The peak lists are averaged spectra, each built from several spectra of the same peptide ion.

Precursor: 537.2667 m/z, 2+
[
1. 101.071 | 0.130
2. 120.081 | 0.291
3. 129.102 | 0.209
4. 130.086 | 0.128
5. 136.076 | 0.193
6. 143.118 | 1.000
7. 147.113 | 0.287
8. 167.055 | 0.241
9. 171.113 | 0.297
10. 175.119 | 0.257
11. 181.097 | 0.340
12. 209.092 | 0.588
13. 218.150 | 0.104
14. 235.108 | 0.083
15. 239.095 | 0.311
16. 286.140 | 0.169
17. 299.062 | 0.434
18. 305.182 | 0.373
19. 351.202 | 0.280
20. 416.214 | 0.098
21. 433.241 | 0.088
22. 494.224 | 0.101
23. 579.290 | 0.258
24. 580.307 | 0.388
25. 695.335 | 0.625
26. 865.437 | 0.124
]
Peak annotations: immonium Q 101.071, immonium F 120.081, y1-H2O 129.102, y1-NH3 130.086, internal-GL-CO 143.118, y1 147.113, internal-GL 171.113, a2 181.097, b2 209.092, y2 218.150, internal-GLD 286.140, y3 305.182, y4-NH3 416.214, y4 433.241, b5 494.224, y5 580.307, y6 695.335, y8 865.437
Matches:
  Q(-17.03)PGLDFQSAK	99%
Mods: cyclisation to pyroglutamate on Q1; Molecular formula: C48H72N12O16; Theoretical neutral mass: 1072.5189 Da; Source protein: Protein translocase subunit SecY (secY, P0AGA2); Taxon: Escherichia coli; Residues the ladder does not order: Q1-P2, G3-L4

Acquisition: The sample material stems from Escherichia coli. The spectra were recorded with HCD fragmentation.